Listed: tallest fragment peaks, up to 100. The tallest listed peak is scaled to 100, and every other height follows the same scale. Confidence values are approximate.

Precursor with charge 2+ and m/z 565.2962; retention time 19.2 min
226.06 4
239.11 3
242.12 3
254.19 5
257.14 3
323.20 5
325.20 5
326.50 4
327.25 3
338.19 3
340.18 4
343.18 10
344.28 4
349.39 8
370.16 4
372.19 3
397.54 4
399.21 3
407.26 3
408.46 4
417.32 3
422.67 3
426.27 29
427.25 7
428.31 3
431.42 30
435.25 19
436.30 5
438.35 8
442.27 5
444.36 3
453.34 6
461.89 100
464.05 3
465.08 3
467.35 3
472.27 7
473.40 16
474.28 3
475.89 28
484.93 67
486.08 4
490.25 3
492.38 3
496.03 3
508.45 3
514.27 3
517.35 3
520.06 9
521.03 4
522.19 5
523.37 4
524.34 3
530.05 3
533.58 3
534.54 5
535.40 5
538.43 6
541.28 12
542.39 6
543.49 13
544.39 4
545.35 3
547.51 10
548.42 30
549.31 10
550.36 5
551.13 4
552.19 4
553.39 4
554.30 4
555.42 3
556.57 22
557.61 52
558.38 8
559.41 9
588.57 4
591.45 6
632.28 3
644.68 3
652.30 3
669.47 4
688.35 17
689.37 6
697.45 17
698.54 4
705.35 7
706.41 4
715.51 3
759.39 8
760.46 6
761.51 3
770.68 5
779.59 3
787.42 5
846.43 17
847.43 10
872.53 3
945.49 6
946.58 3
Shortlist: {"LAVSAQ(deam)SEPAR": "99%"}
Mods: deamidation on Q6; Precursor mass error: +0.3 ppm; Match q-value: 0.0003; Protein: Small subunit processome component 20 homolog (UTP20, O75691); Species: Homo sapiens; Precursor neutral mass: 1128.578 Da
Fragment matches: 325.20: y(3)-H2O, 343.18: y(3), 442.27: b(5), 472.27: y(4), 473.40: y(9) 2+, 541.28: y(5)-H2O, 553.39: b(6)-H2O, 556.57: p-H2O 2+, 559.41: y(5), 688.35: y(6), 689.37: y(6) isotope, 759.39: y(7), 787.42: b(8), 846.43: y(8), 847.43: y(8) isotope, 945.49: y(9), 946.58: y(9) isotope

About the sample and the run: Species sampled: Homo sapiens. Conditions of this sample: strain: HEK293T; material: cells; treatment: bait: MALAT1-targeting guide RNA; method: CARPID proximity labelling, LC-MS/MS. Proteolytic enzyme: trypsin. Fragment m/z values are accurate only to about 0.5.